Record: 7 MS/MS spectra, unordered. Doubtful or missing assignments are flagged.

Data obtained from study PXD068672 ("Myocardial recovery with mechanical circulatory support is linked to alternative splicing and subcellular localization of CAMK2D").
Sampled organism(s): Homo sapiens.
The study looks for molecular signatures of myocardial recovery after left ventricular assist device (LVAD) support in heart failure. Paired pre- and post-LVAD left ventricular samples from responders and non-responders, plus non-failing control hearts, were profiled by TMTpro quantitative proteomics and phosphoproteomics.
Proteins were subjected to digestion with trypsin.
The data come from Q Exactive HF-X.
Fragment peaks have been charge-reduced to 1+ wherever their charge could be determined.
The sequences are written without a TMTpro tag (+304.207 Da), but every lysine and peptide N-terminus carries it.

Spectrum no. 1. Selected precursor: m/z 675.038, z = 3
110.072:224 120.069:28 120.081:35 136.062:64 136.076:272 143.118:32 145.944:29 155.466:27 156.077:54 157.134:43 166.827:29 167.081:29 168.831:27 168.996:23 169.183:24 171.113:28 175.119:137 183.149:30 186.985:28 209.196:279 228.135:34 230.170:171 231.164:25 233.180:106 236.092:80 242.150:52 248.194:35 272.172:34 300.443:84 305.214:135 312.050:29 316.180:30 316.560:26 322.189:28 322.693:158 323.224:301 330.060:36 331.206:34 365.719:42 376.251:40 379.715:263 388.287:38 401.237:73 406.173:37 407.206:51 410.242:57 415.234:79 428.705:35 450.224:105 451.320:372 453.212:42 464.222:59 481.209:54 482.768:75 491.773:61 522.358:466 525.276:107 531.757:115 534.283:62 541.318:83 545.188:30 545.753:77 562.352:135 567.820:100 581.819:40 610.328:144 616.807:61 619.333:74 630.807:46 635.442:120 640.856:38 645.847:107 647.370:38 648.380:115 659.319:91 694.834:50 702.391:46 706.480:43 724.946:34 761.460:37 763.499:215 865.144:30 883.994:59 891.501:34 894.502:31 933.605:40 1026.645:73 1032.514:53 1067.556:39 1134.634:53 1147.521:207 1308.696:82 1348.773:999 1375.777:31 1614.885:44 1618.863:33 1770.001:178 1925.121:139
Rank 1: RNS[Phospho]NAYGIGALAK
Reliability: 99%
Could also be: none close
Monoisotopic mass: 2022.0909 Da
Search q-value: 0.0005
Fragment ions: 136.076 [imm Y], 228.135 [int. GIG], 231.164 [b1(2+)], 242.150 [int. IGA], 305.214 [tag ion], 322.693 [b3-H3PO4(2+)], 379.715 [b4-H3PO4(2+)], 406.173 [int. NAYG], 415.234 [b5-H3PO4(2+)], 428.705 [b4(2+)], 451.320 [y1], 464.222 [b5(2+)], 522.358 [y2], 525.276 [b7-H3PO4(2+)], 545.753 [b6(2+)], 581.819 [b8-H3PO4(2+)], 610.328 [b9-H3PO4(2+)], 630.807 [b8(2+)], 635.442 [y3], 645.847 [b10-H3PO4(2+)], 659.319 [b9(2+)], 694.834 [b10(2+)], 702.391 [b11-H3PO4(2+)], 706.480 [y4], 763.499 [y5], 933.605 [y7], 1147.521 [b7]

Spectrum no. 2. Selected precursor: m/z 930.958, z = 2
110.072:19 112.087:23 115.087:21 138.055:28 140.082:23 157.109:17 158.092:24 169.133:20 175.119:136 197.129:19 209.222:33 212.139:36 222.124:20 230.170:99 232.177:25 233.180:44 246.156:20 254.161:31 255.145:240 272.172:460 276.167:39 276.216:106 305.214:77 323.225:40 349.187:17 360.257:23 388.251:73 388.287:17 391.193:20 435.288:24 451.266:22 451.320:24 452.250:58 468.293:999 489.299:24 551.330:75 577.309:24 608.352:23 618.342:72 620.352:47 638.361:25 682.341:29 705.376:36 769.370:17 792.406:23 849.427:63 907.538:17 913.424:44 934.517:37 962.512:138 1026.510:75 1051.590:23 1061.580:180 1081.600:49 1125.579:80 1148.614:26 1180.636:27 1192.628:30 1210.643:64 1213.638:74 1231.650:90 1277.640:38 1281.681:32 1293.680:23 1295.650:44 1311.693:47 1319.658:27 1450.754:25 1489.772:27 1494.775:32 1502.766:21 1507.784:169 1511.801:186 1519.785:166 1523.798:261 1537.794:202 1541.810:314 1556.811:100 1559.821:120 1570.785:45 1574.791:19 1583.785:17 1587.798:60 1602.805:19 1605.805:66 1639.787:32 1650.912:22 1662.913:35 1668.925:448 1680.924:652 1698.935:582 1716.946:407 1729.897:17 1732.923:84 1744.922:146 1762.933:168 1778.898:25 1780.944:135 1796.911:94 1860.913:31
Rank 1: M[Oxidation]TESSGLVST[Phospho]PVPR
Reliability: 95%
Could also be: none close
Monoisotopic mass: 1859.9025 Da
Fragment ions: 112.087 [imm R-NH3], 157.109 [y1-H2O], 158.092 [y1-NH3], 175.119 [y1], 254.161 [y2-H2O], 255.145 [y2-NH3], 272.172 [y2], 305.214 [tag ion], 451.266 [y4-NH3], 452.250 [b1], 468.293 [y4], 489.299 [b2-CH4SO], 551.330 [y5-H3PO4], 618.342 [b3-CH4SO], 638.361 [y6-H3PO4], 682.341 [b3], 705.376 [b4-CH4SO], 769.370 [b4], 792.406 [b5-CH4SO], 849.427 [b6-CH4SO], 907.538 [y9-H3PO4], 913.424 [b6], 962.512 [b7-CH4SO], 1026.510 [b7], 1061.580 [b8-CH4SO], 1081.600 [y11-H3PO4], 1125.579 [b8], 1148.614 [b9-CH4SO], 1210.643 [y12-H3PO4], 1295.650 [b10-H3PO4], 1311.693 [y13-H3PO4], 1860.913 [parent]

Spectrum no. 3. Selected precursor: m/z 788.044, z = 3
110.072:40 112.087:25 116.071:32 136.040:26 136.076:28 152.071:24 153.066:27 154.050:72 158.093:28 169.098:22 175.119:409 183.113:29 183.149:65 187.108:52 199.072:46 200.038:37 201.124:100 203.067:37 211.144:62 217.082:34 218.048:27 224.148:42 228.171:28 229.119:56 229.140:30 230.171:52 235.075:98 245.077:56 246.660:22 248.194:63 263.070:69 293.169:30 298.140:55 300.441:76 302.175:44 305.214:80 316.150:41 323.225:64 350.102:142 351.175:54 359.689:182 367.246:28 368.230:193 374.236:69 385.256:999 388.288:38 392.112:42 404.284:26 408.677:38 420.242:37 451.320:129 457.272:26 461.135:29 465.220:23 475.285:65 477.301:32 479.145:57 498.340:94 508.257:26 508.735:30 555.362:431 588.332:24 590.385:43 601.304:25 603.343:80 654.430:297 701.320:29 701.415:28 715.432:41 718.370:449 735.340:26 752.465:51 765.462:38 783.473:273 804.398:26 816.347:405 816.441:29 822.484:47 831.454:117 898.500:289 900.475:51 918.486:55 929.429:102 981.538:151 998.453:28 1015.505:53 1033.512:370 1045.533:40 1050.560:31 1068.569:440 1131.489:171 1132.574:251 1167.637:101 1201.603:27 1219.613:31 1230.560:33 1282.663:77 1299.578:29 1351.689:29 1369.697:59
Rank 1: S[Phospho]TQDLSDVSM[Oxidation]DEVGIPLR
Reliability: 80%
Could also be: ST[Phospho]QDLSDVSM[Oxidation]DEVGIPLR, probability 15%
The doubt is over which residue is modified.
Fragment ions under the best match: 112.087 [imm R-NH3], 158.093 [y1-NH3], 169.098 [int. VS-H2O], 175.119 [y1], 183.113 [int. LS-H2O], 183.149 [int. IP-CO], 187.108 [int. VS], 201.124 [int. LS], 203.067 [int. SD], 211.144 [int. IP], 217.082 [int. DE-CO], 229.119 [int. DL], 235.075 [int. SM[Oxidation]], 245.077 [int. DE], 263.070 [int. M[Oxidation]D], 298.140 [int. DLS-H2O], 305.214 [tag ion], 316.150 [int. DLS], 350.102 [int. SM[Oxidation]D], 367.246 [y3-H2O], 368.230 [y3-NH3], 385.256 [y3], 392.112 [int. M[Oxidation]DE], 475.285 [b2-H3PO4], 479.145 [int. SM[Oxidation]DE], 498.340 [y4], 555.362 [y5], 603.343 [b3-H3PO4], 654.430 [y6], 701.320 [b3], 718.370 [b4-H3PO4], 765.462 [y7-H2O], 783.473 [y7], 816.347 [b4], 831.454 [b5-H3PO4], 898.500 [y8], 918.486 [b6-H3PO4], 929.429 [b5], 981.538 [y9-CH4SO], 998.453 [b6-H2O], 1033.512 [b7-H3PO4], 1045.533 [y9], 1068.569 [y10-CH4SO], 1131.489 [b7], 1132.574 [y10], 1167.637 [y11-CH4SO], 1219.613 [b9-H3PO4], 1230.560 [b8], 1282.663 [y12-CH4SO], 1299.578 [b9-H2O], 1369.697 [y13-CH4SO]

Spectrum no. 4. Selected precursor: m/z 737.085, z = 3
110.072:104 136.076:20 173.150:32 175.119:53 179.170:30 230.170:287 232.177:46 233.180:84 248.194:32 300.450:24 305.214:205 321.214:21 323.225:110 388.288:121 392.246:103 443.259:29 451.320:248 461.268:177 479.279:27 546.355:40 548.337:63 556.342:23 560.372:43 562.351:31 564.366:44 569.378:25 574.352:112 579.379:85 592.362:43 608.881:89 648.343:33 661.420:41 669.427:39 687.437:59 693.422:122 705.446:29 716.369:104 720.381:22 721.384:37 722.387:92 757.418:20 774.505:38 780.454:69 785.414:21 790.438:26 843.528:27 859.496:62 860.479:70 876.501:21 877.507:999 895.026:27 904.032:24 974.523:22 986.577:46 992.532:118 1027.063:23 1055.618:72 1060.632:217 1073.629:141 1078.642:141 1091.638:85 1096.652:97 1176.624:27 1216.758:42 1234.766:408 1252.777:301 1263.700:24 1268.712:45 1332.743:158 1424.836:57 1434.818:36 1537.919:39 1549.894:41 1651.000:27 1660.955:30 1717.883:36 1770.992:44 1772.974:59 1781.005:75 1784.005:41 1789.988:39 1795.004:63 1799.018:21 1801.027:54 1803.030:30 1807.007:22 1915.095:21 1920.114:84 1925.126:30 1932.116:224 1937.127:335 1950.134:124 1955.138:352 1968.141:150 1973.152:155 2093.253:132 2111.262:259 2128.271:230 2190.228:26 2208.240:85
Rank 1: SS[Phospho]IIKDPSNQK
Reliability: 98%
Could also be: none close
Monoisotopic mass: 2208.2337 Da
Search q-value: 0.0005
Fragment ions: 305.214 [tag ion], 392.246 [b1], 451.320 [y1], 461.268 [b2-H3PO4], 560.372 [b5-H3PO4(2+)], 562.351 [y2-NH3], 574.352 [b3-H3PO4], 579.379 [y2], 661.420 [int. IKD], 687.437 [b4-H3PO4], 693.422 [y3], 757.418 [a4], 774.505 [int. IIKD], 780.454 [y4], 785.414 [b4], 859.496 [y5-H2O], 860.479 [y5-NH3], 877.507 [y5], 974.523 [y6-H2O], 992.532 [y6], 1234.766 [b6-H3PO4], 1332.743 [b6], 1424.836 [y7], 1537.919 [y8], 1651.000 [y9], 1660.955 [b10-H3PO4]

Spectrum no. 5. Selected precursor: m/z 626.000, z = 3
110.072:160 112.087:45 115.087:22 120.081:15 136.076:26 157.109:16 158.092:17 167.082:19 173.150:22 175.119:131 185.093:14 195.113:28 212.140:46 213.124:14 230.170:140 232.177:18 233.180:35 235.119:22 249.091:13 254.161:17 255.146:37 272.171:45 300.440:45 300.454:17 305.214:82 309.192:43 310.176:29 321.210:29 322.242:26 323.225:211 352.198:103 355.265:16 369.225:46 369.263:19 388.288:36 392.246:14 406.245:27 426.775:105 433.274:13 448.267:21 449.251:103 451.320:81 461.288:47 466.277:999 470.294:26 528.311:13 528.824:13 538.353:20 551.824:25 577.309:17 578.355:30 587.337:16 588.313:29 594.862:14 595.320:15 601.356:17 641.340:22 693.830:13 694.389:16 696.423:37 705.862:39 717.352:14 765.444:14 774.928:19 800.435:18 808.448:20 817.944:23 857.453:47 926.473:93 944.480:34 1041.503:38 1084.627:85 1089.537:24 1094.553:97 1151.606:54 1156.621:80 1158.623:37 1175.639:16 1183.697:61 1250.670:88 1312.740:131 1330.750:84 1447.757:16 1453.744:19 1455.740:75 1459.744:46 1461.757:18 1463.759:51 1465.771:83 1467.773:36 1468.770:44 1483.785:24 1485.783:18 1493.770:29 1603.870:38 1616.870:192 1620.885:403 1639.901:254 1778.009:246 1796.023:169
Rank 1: KDS[Phospho]YVEPPPR
Reliability: 99%
Could also be: none close
Monoisotopic mass: 1874.9789 Da
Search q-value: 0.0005
Fragment ions: 112.087 [imm R-NH3], 136.076 [imm Y], 157.109 [y1-H2O], 158.092 [y1-NH3], 175.119 [y1], 254.161 [y2-H2O], 255.146 [y2-NH3], 272.171 [y2], 305.214 [tag ion], 352.198 [y3-NH3], 369.225 [y3], 369.263 [b1(2+)], 426.775 [b2(2+)], 448.267 [y4-H2O], 449.251 [y4-NH3], 461.288 [b3-H3PO4(2+)], 466.277 [y4], 577.309 [y5-H2O], 595.320 [y5], 641.340 [b5(2+)], 694.389 [y6], 705.862 [b6(2+)], 857.453 [y7], 926.473 [y8-H3PO4], 1041.503 [y9-H3PO4], 1084.627 [b4-H3PO4], 1183.697 [b5-H3PO4], 1312.740 [b6-H3PO4]

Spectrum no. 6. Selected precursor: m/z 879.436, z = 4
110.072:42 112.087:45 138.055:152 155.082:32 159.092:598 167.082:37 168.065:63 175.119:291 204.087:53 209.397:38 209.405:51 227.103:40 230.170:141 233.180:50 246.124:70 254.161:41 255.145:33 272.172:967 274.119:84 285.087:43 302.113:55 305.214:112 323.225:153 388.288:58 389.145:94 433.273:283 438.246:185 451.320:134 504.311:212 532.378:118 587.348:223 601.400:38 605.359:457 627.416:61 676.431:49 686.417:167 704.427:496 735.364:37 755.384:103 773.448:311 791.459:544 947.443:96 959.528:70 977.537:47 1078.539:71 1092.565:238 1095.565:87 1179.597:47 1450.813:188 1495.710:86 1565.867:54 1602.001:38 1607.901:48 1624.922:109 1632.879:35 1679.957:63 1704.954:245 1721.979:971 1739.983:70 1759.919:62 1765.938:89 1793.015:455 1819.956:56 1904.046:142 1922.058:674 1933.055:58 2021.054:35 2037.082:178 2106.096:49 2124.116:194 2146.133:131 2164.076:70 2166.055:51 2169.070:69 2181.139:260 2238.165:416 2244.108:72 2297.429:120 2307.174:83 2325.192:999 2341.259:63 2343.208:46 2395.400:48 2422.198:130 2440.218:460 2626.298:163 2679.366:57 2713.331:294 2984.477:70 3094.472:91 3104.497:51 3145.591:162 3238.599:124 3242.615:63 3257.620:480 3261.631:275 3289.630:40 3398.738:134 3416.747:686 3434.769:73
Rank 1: QATVSWDSGGSDEAPPKPSRPGYPS[Phospho]PR
Reliability: 99%
Could also be: none close
Monoisotopic mass: 3513.7175 Da
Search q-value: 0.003
Fragment ions: 112.087 [imm R-NH3], 155.082 [int. PG], 159.092 [imm W], 175.119 [y1], 246.124 [int. SW-CO], 254.161 [y2-H2O], 255.145 [y2-NH3], 272.172 [y2], 274.119 [int. SW], 302.113 [int. WD], 305.214 [tag ion], 389.145 [int. SWD], 433.273 [b1], 438.246 [y4-H3PO4], 504.311 [b2], 587.348 [b3-H2O], 605.359 [b3], 627.416 [int. PPK], 676.431 [a4], 686.417 [b4-H2O], 704.427 [b4], 755.384 [y7-H3PO4], 773.448 [b5-H2O], 791.459 [b5], 959.528 [b6-H2O], 977.537 [b6], 1092.565 [b7], 1095.565 [y10-H3PO4], 1179.597 [b8], 1495.710 [b12], 1624.922 [y12-H3PO4], 1721.979 [y13-H3PO4], 1793.015 [y14-H3PO4], 1819.956 [y13], 1922.058 [y15-H3PO4], 2037.082 [y16-H3PO4], 2124.116 [y17-H3PO4], 2181.139 [y18-H3PO4], 2238.165 [y19-H3PO4], 2325.192 [y20-H3PO4], 2440.218 [y21-H3PO4], 2626.298 [y22-H3PO4], 2713.331 [y23-H3PO4], 2984.477 [y26-H3PO4], 3145.591 [b25-H3PO4], 3242.615 [b26-H3PO4]

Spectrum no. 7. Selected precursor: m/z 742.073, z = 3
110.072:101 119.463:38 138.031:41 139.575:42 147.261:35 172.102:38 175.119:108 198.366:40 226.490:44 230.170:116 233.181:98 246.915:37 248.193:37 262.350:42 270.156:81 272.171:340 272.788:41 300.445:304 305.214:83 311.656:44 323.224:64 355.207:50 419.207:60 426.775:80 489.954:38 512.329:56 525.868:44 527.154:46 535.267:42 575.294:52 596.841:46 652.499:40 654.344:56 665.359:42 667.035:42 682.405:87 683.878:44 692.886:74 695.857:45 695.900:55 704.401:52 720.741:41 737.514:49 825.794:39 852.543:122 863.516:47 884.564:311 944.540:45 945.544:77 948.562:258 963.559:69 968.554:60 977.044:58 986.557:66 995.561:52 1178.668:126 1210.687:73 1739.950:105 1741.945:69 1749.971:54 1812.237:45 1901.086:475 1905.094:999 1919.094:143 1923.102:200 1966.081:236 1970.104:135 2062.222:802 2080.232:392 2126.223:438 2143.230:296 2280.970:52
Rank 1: KDQES[Phospho]PKM[Oxidation]PR
Reliability: 90%
Could also be: none close
Monoisotopic mass: 2223.1904 Da
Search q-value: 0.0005
Fragment ions: 175.119 [y1], 272.171 [y2], 305.214 [tag ion], 355.207 [y3-CH4SO], 419.207 [y3], 426.775 [b2(2+)], 720.741 [parent-CH4SO(3+)], 737.514 [b1], 852.543 [b2], 884.564 [y5-CH4SO], 948.562 [y5], 1178.668 [b5-H3PO4]